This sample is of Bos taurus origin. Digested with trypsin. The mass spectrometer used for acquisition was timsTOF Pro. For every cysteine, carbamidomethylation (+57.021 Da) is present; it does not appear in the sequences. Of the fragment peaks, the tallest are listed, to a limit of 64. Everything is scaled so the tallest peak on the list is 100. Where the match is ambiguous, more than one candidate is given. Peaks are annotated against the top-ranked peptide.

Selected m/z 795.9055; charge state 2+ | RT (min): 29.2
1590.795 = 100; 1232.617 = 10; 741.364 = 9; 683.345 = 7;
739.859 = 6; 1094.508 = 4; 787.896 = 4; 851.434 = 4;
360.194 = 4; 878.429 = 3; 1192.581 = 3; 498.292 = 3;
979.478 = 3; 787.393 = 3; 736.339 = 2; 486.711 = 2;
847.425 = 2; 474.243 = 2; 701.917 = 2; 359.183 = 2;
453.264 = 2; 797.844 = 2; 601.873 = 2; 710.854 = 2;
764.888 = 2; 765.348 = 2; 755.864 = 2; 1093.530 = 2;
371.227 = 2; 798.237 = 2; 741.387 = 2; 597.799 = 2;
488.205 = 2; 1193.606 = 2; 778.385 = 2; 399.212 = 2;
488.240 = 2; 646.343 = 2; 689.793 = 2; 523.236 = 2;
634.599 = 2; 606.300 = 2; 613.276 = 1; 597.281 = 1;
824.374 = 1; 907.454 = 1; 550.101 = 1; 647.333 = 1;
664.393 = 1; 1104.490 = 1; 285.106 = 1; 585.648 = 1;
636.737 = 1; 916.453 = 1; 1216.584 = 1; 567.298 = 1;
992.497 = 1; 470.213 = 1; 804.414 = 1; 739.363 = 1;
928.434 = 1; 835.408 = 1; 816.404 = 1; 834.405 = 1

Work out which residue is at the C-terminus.
It is lysine (K).

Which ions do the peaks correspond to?
mz,ion
488.24,y4
741.39,y7 +GPV
878.43,y8 +H
979.48,y9 +T
1093.53,y10 +N
1192.58,y11 +V
646.34,y12 2+ +V
710.85,y13 2+ +E
739.36,y14 2+ +G
498.29,b5
907.45,b9
1232.62,b12 +PVE
470.21,y4-H2O
787.39,prec-NH3 2+
1590.80,prec
787.90,prec-NH3 2+ 13C

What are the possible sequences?
LGEVVNTHGPVEPDK [0.99]

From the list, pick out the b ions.
b5, b9 and b12.